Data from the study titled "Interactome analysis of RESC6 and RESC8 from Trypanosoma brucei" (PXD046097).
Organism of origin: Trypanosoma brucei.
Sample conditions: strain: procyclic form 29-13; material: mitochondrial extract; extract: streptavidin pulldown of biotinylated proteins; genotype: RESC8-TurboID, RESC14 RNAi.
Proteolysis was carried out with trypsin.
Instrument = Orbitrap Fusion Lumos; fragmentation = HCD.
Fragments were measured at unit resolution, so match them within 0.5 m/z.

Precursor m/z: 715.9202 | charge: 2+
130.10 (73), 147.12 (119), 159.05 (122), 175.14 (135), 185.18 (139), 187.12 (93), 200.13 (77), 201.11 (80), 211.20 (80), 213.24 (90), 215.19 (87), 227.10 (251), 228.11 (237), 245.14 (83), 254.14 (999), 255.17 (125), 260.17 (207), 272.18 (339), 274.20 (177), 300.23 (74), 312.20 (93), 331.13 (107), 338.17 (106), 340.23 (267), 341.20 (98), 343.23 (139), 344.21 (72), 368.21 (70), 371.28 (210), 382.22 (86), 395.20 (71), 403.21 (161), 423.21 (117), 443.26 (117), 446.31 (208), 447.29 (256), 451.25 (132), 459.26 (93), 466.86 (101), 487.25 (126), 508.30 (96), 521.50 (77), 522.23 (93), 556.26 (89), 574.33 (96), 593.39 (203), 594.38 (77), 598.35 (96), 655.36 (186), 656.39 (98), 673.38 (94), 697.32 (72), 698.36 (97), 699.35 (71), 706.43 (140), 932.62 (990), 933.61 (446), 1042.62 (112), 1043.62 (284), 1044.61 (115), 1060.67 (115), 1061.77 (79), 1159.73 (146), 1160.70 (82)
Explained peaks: 147.12 [y1], 260.17 [y2], 446.31 [y4], 593.39 [y5], 706.43 [y6], 932.62 [y8], 466.86 [y8(2+)], 1060.67 [y9], 1159.73 [y10], 159.05 [b2], 272.18 [b3], 371.28 [b4], 130.10 [y1-NH3], 1042.62 [y9-H2O], 1043.62 [y9-NH3], 254.14 [b3-H2O], 343.23 [a4], 697.32 [a7], 594.38 [y5 M+1], 933.61 [y8 M+1], 1044.61 [y9-NH3 M+1], 1061.77 [y9 M+1], 1160.70 [y10 M+1]
Proposed peptides:
1. ASIVQPEIFSVLK (0.99)
PTMs: none | Elemental formula: C67H111N15O19 | Calculated monoisotopic mass: 1429.8181 Da | Precursor error: +5.4 ppm | Backbone bonds with an ion: 9 of 12 | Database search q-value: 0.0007 | Source protein: Uncharacterized protein (Tb06.5F5.20, Q583S1) | Position in protein: 295-307 | Organism: Trypanosoma brucei | Order not shown by the fragments: A1-S2, P6-E7, S10-V11